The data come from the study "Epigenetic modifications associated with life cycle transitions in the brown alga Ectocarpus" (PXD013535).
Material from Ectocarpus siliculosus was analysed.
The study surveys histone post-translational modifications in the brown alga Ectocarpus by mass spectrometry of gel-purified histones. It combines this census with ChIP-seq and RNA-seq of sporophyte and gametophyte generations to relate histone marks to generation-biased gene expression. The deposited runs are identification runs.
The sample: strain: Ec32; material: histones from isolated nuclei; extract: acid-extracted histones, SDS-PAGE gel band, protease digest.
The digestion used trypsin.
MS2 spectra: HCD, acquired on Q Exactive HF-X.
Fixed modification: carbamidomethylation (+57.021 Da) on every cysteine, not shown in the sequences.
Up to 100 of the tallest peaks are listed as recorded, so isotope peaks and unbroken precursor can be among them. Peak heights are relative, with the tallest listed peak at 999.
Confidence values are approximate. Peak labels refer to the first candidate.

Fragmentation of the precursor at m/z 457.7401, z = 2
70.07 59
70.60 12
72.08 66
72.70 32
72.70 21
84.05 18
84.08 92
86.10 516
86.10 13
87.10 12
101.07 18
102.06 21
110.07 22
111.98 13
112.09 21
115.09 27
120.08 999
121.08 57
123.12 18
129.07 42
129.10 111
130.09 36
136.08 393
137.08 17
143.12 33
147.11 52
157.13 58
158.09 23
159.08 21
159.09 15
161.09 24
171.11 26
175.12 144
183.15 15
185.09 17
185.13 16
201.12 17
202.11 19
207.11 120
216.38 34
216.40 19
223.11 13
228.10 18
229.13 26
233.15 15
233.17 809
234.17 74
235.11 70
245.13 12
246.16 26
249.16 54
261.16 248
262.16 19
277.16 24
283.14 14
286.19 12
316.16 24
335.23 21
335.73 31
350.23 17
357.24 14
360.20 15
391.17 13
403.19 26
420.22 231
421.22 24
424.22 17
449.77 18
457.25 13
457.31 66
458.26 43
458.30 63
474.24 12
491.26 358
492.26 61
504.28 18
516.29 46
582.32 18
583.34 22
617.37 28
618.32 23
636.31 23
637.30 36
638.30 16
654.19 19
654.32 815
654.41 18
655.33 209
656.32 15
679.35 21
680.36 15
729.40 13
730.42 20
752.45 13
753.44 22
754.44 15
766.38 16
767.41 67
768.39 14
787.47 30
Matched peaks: y1 +R 175.12, y2 +A 246.16, y4 +SS 420.22, y5 +A 491.26, y6 +Y 654.32, y7 +L 767.41, b2 +FL 261.16, b3 +Y 424.22, y1-17 158.09, y2-17 229.13, y3-17 316.16, y4-17 403.19, y6-18 636.31, a2 233.17, AS internal 159.08, YA-28 internal 207.11, YA internal 235.11, LY-28 internal 249.16, LY internal 277.16, imm(L/I) 86.10, imm(R-17) 112.09, imm(F) 120.08, imm(Y) 136.08, imm(L/I) iso1 87.10, imm(F) iso1 121.08, imm(Y) iso1 137.08, a2 iso1 234.17, b2 iso1 262.16, y4 iso1 421.22, y5 iso1 492.26, y6 iso1 655.33, y6 iso2 656.32
Matches:
1. FLYASSAR (almost certain, 99%)
Mass error: -0.1 ppm | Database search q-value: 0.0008 | From protein: Cytochrome b-c1 complex subunit Rieske, mitochondrial (QCR, D7FK16) | Position in protein: 100-107 | Species: Ectocarpus siliculosus | Measured neutral mass: 913.466 Da | Order taken from the database: none